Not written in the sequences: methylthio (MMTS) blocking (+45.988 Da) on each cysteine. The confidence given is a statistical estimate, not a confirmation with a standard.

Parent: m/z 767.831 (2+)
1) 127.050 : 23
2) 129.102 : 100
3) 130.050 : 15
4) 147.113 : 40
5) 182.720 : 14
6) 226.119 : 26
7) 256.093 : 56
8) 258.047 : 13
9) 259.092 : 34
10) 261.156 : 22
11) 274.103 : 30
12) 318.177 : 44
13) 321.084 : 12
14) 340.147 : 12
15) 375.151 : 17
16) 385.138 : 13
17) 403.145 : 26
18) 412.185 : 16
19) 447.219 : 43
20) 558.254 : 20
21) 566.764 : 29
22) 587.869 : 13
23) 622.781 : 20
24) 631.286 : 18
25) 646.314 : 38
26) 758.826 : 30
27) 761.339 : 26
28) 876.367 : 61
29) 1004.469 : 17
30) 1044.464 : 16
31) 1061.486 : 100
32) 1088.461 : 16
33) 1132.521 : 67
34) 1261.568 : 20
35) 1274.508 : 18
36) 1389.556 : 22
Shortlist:
1. GSEEAGKDDAQEGNK, confident
Modifications: none
Calculated mass: 1533.6543 Da
Order not shown by the fragments: G1-E3, A10-Q11
Assignments:
- 1061.486: y10
- 129.102: y1-H2O
- 1132.521: y11
- 876.367: y8
- 256.093: b3-H2O
- 318.177: y3
- 447.219: y4
- 147.113: y1
- 646.314: y6
- 259.092: int(EE)
- 274.103: b3
- 758.826: precursor-H2O^2
- 566.764: y11^2
- 403.145: b4
- 761.339: y7
- 127.050: b2-H2O
- 261.156: y2
- 1261.568: y12
- 558.254: y5-NH3
- 631.286: y12^2
- 1274.508: b13
- 375.151: a4
- 1004.469: y9
- 1044.464: y10-NH3
- 385.138: b4-H2O

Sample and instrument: The sample is from Marchantia polymorpha. For digestion, trypsin was used. Instrument: Orbitrap Exploris 480; fragmentation: HCD.